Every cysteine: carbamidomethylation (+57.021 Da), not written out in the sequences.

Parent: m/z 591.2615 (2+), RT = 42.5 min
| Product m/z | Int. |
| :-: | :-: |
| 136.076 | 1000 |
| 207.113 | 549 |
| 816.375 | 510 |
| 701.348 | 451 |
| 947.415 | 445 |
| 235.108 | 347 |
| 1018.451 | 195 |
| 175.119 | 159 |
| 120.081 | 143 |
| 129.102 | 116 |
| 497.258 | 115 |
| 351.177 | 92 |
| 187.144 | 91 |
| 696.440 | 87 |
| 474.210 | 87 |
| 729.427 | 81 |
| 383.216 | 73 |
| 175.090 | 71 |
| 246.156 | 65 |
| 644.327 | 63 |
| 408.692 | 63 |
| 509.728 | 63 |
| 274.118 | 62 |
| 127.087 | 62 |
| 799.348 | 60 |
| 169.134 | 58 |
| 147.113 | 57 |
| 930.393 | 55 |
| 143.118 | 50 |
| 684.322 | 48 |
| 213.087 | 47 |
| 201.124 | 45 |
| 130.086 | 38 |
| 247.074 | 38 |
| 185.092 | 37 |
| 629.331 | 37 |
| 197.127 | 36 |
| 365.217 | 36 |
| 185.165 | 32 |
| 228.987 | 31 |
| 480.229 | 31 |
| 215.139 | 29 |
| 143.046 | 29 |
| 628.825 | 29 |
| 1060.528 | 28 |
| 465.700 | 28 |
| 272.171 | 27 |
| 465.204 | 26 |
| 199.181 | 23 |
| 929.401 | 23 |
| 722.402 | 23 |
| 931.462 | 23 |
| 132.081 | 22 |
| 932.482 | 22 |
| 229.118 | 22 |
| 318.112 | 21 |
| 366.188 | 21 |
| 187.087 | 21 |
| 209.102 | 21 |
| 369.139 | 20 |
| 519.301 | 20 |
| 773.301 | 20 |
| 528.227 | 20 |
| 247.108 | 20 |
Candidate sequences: {"YAMDGFNHAR": "99%"}
Modified residues: none
Chemical formula: C51H72N16O15S
Intensity explained: 76%
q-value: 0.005
Neutral mass: 1180.508 Da
Stretches of unproven order: none
Explained peaks: 136.076 = Y immonium | 207.113 = a2 | 816.375 = y7 | 701.348 = y6 | 947.415 = y8 | 235.108 = b2 | 1018.451 = y9 | 175.119 = y1 | 120.081 = F immonium | 497.258 = y4 | 351.177 = y6^2 | 474.210 = y8^2 | 383.216 = y3 | 246.156 = y2 | 644.327 = y5 | 408.692 = y7^2 | 509.728 = y9^2 | 799.348 = y7-17 | 930.393 = y8-17 | 684.322 = y6-17 | 247.074 = int(MD) | 480.229 = y4-17 | 465.700 = y8-17^2 | 465.204 = y8-18^2 | 929.401 = y8-18 | 318.112 = int(AMD) | 366.188 = y3-17 | 209.102 = int(HA)

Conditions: Conditions of this sample: organism: Metallosphaera javensis and Candidatus Micrarchaeota ARM-1; material: whole cells; treatment: co-culture with symbiont ARM-1. The protease here was trypsin. Instrument: Orbitrap Exploris 480; fragmentation: HCD.